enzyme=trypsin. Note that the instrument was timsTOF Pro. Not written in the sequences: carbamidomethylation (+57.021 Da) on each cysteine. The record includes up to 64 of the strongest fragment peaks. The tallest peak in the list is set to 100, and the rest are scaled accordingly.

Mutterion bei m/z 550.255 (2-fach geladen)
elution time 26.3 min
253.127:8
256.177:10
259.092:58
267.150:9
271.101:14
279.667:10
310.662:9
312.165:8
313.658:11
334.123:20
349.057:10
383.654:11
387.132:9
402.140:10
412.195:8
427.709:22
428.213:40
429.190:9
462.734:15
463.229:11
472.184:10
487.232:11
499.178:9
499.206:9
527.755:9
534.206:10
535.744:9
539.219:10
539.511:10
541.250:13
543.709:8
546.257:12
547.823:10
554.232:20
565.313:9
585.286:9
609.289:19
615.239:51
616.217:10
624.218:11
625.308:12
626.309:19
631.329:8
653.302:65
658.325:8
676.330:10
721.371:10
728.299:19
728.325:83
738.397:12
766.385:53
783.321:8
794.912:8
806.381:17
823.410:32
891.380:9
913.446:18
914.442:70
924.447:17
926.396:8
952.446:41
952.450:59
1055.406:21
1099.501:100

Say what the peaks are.
y_3 at 334.123; b_5 at 554.232; b_6 at 653.302; b_7 at 766.385; b_8 at 823.410; b_9 at 952.450; y_2-H2O at 259.092; y_6-H2O at 585.286; a_6 at 625.308; prec-H2O++ at 541.250; prec at 1099.501

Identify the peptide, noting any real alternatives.
FPDHGVIGEE
Certainty: 99%

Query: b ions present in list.
b5, b6, b7, b8 and b9.

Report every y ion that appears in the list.
y3.

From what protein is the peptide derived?
Histidinol-phosphatase (CCNA_02335, A0A0H3CA67), residues 75 to 84.